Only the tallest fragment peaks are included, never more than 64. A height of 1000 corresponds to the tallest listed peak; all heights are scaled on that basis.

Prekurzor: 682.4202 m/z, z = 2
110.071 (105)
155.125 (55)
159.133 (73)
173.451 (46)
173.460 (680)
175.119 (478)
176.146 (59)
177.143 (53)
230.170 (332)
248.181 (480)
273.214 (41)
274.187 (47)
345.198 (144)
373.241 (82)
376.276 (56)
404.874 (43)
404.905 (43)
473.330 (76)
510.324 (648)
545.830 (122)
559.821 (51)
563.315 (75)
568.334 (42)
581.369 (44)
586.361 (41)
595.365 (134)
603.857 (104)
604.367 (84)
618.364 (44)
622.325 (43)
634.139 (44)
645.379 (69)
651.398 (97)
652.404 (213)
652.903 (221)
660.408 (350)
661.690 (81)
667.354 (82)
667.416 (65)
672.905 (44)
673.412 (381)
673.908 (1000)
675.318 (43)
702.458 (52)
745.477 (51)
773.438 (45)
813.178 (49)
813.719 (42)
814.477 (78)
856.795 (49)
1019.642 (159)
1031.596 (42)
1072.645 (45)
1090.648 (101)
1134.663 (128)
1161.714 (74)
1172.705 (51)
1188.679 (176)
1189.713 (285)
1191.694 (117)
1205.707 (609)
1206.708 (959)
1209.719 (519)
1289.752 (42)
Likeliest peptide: [+229.1629]-DK[+229.1629]VSTTVR
Estimated probability: 90%
Next best: n/a
Calculated mass: 1362.8237 Da
Explained intensity: 38%
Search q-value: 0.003
From protein: DnaJ homolog subfamily C member 13 (DNAJC13, O75165)
Position in protein: 1936-1943
Species: Homo sapiens
Order not fixed by the main ion series: S4-T6
Assignments:
175.119	y1
230.170	tag ion
274.187	y2
345.198	b1
510.324	y7++
545.830	b6++
563.315	y5
586.361	b7-H2O++
595.365	b7++
673.412	precursor-H2O++
673.908	precursor-NH3++
702.458	b2
1019.642	y7
1072.645	b6-H2O
1090.648	b6
1172.705	b7-NH3
1189.713	b7

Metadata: Derived from Homo sapiens. Sample details: material: sperm from semen; clinical group: normal. Protease for the digest: trypsin. MS instrument: Orbitrap Fusion | fragmentation: HCD.